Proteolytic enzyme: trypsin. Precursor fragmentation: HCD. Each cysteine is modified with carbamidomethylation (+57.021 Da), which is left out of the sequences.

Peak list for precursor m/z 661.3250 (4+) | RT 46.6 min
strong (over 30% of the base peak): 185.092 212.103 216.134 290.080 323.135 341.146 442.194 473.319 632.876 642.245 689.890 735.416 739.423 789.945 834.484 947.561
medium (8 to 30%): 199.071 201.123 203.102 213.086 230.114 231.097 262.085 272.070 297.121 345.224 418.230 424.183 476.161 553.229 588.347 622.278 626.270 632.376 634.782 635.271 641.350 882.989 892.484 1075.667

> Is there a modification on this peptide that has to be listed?
No modification to report.

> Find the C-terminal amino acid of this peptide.
Lysine [K].

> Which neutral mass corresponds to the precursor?
2641.271 Da, found by subtracting 1.00728 from the m/z and multiplying the difference by 4.

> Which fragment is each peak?
201.12 -> internal-TV; 203.10 -> a2; 212.10 -> internal-TQ-H2O; 213.09 -> b2-H2O; 216.13 -> internal-SK; 230.11 -> internal-TQ; 231.10 -> b2; 262.09 -> internal-EC-CO; 272.07 -> internal-EC-H2O; 290.08 -> internal-EC; 341.15 -> b3-H2O; 442.19 -> b4-H2O; 473.32 -> y4; 476.16 -> internal-CEW; 588.35 -> y5; 632.38 -> y11^2+; 689.89 -> y12^2+; 735.42 -> y6; 739.42 -> y13^2+; 789.95 -> y14^2+; 834.48 -> y7; 882.99 -> y15^2+; 947.56 -> y8; 1075.67 -> y9

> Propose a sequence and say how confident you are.
- ETQTECEWTVDTSKLVFDGLRK (near certain)

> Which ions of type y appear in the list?
y4, y5, y6, y7, y8, y9, y11, y12, y13, y14 and y15.

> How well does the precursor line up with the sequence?
The calculated m/z comes out at 661.3246, for an error of +0.6 ppm.

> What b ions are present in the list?
b2.

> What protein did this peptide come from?
Desmoplakin (DSP, P15924), residues 1952 to 1973.